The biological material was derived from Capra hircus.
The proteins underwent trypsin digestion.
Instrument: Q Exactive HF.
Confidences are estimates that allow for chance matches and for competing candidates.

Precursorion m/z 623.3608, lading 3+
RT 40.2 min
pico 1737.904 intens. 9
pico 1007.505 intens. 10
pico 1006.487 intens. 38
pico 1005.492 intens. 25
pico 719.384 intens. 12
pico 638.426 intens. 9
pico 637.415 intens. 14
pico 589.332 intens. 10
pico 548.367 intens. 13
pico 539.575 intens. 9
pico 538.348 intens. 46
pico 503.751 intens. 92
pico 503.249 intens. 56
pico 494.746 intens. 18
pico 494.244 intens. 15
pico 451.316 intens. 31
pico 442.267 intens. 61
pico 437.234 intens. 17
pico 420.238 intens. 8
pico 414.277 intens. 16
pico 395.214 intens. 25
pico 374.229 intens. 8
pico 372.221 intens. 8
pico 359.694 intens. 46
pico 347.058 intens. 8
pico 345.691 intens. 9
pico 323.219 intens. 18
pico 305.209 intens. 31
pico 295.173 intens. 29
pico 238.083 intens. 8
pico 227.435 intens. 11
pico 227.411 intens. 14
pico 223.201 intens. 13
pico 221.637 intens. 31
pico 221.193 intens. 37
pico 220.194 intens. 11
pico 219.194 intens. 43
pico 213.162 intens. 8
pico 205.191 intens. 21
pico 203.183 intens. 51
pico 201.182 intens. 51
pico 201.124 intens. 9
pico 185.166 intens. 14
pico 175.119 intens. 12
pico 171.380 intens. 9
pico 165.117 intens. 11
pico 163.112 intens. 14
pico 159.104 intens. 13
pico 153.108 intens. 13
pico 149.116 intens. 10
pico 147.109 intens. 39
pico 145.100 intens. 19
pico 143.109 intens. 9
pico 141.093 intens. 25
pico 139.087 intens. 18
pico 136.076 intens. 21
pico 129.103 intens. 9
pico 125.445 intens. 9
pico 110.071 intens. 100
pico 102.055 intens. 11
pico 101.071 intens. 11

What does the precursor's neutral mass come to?
1867.061 Da = 3 × (m/z − 1.00728).

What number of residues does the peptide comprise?
11 residues.

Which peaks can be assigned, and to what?
451.32,y1 +K(+304.21)
538.35,y2 +S
637.42,y3 +V
442.27,b1 +(+304.21)-H
221.64,b1^2
589.33,b2 +F
295.17,b2^2
359.69,b3^2 +E
395.21,b4^2 +A
1005.49,b6 +TD
503.25,b6^2
494.24,b6-H2O^2
414.28,a1
102.06,imm(E)
110.07,imm(H)
305.21,whole tag
494.75,b6-H2O^2+i

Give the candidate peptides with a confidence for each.
(+304.21)-HFEATDILVSK(+304.21)
Match confidence: confident, 99%

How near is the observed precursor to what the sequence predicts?
Calculated m/z 623.3628 implies an error of -3.2 ppm.